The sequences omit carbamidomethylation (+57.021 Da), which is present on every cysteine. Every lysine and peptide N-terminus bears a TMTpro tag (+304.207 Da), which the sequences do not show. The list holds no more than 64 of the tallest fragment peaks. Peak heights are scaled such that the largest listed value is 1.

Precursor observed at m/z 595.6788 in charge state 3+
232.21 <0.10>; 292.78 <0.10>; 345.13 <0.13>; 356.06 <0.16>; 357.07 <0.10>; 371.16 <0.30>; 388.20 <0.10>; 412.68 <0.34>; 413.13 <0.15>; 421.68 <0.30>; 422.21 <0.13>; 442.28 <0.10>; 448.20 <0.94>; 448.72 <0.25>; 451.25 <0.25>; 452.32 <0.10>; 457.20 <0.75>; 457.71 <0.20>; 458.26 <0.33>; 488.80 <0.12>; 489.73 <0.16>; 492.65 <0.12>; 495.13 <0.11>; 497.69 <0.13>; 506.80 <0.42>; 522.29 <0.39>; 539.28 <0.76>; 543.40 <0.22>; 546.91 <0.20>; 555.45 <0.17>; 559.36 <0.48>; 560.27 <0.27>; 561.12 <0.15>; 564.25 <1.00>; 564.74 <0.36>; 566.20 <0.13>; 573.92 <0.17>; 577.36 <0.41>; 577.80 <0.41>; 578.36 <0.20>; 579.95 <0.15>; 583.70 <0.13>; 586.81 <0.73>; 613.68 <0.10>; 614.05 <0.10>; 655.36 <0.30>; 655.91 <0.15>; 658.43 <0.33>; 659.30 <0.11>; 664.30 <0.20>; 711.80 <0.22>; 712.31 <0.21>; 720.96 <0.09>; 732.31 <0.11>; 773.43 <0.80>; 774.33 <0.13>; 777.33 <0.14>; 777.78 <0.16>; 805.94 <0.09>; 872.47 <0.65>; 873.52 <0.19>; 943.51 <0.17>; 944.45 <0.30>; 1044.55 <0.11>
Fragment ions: {"b8 2+": 564.25, "y7": 773.43, "b6 2+": 457.20, "y8": 872.47, "y5": 559.36, "b7 2+": 506.80, "y4": 458.26, "y6": 658.43, "b10-H2O 2+": 655.36, "b4 2+": 371.16, "b5 2+": 421.68, "b10 2+": 664.30, "y8 iso1": 873.52, "y9": 943.51, "b8-H2O 2+": 555.45, "b12 2+": 777.33, "y3": 345.13, "y7 iso1": 774.33, "y6 iso1": 659.30, "y10": 1044.55, "b1": 442.28, "y2": 232.21, "b9 2+": 614.05, "b11 2+": 720.96, "b13 2+": 805.94}
First choice: HGIETAVDVTLLGR
Probability: 0.99
Modified residues: only the fixed ones
Explained intensity: 44%
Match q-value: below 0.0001

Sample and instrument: The sample derives from Streptomyces formicae. Recorded for this sample: material: whole-cell biomass; medium: SFM agar; time: 5 days growth. Proteins were proteolysed with trypsin. Acquisition details: instrument Orbitrap Eclipse, fragmentation CID. The fragment scans are low resolution (about ±0.5 m/z).